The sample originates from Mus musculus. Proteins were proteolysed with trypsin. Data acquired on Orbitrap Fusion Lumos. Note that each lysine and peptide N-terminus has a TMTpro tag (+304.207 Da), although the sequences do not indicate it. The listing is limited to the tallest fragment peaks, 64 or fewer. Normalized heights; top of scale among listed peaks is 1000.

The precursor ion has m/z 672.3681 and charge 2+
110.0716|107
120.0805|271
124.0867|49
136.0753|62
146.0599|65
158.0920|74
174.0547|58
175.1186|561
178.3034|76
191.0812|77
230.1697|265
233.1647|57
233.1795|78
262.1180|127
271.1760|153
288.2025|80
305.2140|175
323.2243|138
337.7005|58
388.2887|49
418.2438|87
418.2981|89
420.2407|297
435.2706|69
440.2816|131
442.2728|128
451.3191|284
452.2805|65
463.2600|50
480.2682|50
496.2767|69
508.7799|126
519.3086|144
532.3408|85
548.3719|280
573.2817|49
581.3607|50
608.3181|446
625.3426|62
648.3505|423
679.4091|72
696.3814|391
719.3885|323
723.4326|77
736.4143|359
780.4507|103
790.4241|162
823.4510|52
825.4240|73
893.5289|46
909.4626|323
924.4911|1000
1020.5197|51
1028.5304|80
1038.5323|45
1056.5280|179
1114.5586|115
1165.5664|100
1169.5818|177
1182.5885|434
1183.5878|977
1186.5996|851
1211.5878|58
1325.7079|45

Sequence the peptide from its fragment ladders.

The 2+ precursor at m/z 672.3681 corresponds to a neutral mass of 1342.722 Da.

y ladder, starting at 19.018 for water plus a proton, read from the C-terminus:
y1 175.1186: +156.1008 = R
y2 288.2025: +113.0839 = L/I
y3 435.2706: +147.0681 = F
y4 625.3426: +190.0720 = W(+3.99)
y5 696.3814: +71.0388 = A
y6 825.4240: +129.0426 = E
y7 924.4911: +99.0671 = V
Subtract the last y ion from the whole peptide (MH+): 419.24 = D with the terminal +304.21

b series, read from the N-terminus, beginning at a proton (1.007):
b1 420.2407: +419.2334 = D with the terminal +304.21
b2 519.3086: +99.0679 = V
b3 648.3505: +129.0419 = E
b4 719.3885: +71.0380 = A
b5 909.4626: +190.0741 = W(+3.99)
b6 1056.5280: +147.0654 = F
Gap between the last b ion and the whole peptide (MH+, less water): 269.19 = a gap that may be L/I + R (this step gives no order)

The assignment is DVEAW[Trp->Kynurenin]FLR, and calculation gives its mass as 1342.721 Da. Caveat: nothing in these steps tells L from I.

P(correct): 90%
Peaks accounted for: y1 = 175.12; y2 = 288.20; y3 = 435.27; y4 = 625.34; y5 = 696.38; y6 = 825.42; y7 = 924.49; b1 = 420.24; b2 = 519.31; b3 = 648.35; b4 = 719.39; b5 = 909.46; b6 = 1056.53; y1-NH3 = 158.09; y2-NH3 = 271.18; y3-NH3 = 418.24; y4-NH3 = 608.32; a6 = 1028.53; internal AW[Trp->Kynurenin] = 262.12; Imm-F = 120.08; intact tag = 305.21